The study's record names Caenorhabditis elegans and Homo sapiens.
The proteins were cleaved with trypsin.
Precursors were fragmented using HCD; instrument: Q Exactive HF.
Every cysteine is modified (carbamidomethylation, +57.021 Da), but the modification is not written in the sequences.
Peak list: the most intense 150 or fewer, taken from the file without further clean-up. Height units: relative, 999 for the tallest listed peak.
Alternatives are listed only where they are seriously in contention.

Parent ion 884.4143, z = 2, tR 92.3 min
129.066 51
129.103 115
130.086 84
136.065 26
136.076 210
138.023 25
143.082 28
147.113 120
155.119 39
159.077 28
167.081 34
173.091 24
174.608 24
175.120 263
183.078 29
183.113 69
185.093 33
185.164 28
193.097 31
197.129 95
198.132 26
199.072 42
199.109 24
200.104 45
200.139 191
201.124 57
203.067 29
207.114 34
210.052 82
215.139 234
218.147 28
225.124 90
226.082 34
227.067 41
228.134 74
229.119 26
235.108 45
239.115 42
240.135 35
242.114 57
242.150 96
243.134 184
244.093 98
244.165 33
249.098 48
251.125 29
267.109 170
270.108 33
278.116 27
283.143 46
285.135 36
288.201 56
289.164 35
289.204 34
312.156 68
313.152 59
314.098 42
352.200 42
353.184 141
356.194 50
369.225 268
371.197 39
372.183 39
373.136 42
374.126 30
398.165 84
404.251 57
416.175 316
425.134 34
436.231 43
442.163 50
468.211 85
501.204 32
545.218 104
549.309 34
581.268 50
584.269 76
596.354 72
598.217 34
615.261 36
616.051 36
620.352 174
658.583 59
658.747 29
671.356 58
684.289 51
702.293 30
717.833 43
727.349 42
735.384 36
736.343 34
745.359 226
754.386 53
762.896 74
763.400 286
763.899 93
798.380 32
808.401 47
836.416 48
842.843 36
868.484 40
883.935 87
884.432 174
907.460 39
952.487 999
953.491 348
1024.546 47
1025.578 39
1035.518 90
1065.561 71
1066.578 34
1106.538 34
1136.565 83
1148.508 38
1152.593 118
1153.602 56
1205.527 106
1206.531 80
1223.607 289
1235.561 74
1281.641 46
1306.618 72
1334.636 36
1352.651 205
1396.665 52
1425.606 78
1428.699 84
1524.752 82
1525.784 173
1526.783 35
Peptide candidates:
  MFHESTQATDALFNR (confidence 0.99)
Modified residues: none
Chemical formula: C76H114N22O25S
Calculated mass: 1766.8046 Da
Cleavages seen: 13 of 14
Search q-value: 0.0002
Source protein: formate--tetrahydrofolate ligase (CELE_K07E3.4, Q21284)
Observed mass: 1766.814 Da
Residues whose order the peaks leave open: M1-F2
What each peak is: b3 (416.175), y11 (1223.607), y1 (175.120), y13 2+ (745.359), y12 (1352.651), y5 (620.352), b4 (545.218), y9 (1035.518), b3-H2O (398.165), y10 (1136.565), y7 (836.416), y3 (436.231), y8 (907.460), y12-H2O (1334.636), y6 (735.384), y2 (289.164), y4 (549.309), y13-H2O 2+ (736.343), a2 (251.125)